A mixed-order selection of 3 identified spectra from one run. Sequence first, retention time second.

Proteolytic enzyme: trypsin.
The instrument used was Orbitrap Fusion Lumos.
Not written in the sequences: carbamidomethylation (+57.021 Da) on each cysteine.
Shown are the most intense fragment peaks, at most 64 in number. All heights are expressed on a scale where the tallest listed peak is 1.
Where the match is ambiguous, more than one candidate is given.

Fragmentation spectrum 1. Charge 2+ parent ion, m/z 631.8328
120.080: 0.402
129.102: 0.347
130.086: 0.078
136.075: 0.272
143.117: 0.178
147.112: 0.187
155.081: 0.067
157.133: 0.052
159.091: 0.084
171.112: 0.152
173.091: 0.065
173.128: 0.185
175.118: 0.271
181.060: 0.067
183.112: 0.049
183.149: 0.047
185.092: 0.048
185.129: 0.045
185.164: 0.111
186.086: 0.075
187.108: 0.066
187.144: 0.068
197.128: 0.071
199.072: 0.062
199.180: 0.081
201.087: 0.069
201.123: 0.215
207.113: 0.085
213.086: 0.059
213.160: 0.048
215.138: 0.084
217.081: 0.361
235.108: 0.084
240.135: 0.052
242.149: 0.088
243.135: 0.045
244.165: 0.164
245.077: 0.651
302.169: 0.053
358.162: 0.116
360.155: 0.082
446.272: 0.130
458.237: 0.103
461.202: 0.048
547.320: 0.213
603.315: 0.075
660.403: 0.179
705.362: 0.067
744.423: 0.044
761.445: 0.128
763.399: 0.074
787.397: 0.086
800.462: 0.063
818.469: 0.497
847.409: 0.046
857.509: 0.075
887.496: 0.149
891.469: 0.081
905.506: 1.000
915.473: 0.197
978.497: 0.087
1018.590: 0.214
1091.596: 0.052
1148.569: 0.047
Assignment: N[+0.9840]ELSGTLTGLTR [probable, 95%]
Matched peaks: 175.118 -> y1 | 446.272 -> y4 | 547.320 -> y5 | 660.403 -> y6 | 761.445 -> y7 | 818.469 -> y8 | 905.506 -> y9 | 1018.590 -> y10 | 245.077 -> b2 | 358.162 -> b3 | 744.423 -> y7-NH3 | 800.462 -> y8-H2O | 887.496 -> y9-H2O | 217.081 -> a2 | 143.117 -> GL-CO internal | 171.112 -> GL internal | 173.128 -> LS-CO internal | 183.112 -> LS-H2O internal | 187.144 -> TL-CO internal | 197.128 -> TL-H2O internal | 201.123 -> LS internal | 215.138 -> TL internal | 243.135 -> EL internal
RT: 47.5 min

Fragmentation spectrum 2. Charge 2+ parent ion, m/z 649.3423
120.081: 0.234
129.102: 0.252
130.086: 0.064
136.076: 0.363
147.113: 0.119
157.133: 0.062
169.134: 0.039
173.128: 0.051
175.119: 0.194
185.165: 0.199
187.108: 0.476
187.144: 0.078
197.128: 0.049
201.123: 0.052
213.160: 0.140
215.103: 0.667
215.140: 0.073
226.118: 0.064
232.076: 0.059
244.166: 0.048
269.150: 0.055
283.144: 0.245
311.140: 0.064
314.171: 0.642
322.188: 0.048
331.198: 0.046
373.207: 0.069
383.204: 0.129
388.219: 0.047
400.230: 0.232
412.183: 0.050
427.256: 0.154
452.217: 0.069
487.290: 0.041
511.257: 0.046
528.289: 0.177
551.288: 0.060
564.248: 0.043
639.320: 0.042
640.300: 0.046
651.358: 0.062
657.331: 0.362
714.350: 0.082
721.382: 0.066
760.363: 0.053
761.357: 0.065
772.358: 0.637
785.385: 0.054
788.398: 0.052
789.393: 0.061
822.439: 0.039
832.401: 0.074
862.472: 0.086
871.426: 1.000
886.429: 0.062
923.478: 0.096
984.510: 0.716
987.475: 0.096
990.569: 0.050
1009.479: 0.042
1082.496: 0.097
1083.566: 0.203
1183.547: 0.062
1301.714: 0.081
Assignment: N[+0.9840]VVIVDEQPQR [confident, 98%]
Matched peaks: 175.119 -> y1 | 400.230 -> y3 | 528.289 -> y4 | 657.331 -> y5 | 772.358 -> y6 | 871.426 -> y7 | 984.510 -> y8 | 215.103 -> b2 | 314.171 -> b3 | 427.256 -> b4 | 383.204 -> y3-NH3 | 639.320 -> y5-H2O | 640.300 -> y5-NH3 | 187.108 -> a2 | 185.165 -> VI-CO internal | 213.160 -> VI internal | 226.118 -> QP internal
RT: 35.4 min

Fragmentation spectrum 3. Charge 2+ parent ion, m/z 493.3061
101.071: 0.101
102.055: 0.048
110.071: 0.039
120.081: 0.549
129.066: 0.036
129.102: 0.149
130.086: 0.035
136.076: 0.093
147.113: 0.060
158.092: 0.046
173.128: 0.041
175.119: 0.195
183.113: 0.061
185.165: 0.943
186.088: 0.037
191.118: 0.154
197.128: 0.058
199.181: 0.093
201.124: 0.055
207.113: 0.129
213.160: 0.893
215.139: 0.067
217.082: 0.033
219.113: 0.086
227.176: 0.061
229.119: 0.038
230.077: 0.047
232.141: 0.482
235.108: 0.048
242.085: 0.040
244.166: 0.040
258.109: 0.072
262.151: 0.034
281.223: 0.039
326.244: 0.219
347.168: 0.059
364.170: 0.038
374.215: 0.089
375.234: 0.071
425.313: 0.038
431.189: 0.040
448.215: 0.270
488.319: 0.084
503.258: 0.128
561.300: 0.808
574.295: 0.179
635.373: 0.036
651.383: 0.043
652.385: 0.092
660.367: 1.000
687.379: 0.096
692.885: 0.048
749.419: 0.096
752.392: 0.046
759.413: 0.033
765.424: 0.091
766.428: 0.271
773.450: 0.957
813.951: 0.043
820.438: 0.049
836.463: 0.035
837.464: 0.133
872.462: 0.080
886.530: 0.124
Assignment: VLIVITDGR [probable, 85%]; else IVLVITDGR [unlikely, 5%]
The evidence is split between these peptides.
Matched peaks for the first candidate: 175.119 -> y1 | 232.141 -> y2 | 347.168 -> y3 | 448.215 -> y4 | 561.300 -> y5 | 660.367 -> y6 | 773.450 -> y7 | 886.530 -> y8 | 213.160 -> b2 | 326.244 -> b3 | 425.313 -> b4 | 158.092 -> y1-NH3 | 431.189 -> y4-NH3 | 185.165 -> a2 | 197.128 -> IT-H2O internal | 199.181 -> LI-CO internal | 215.139 -> IT internal | 217.082 -> TD internal | 227.176 -> LI internal
RT: 40.5 min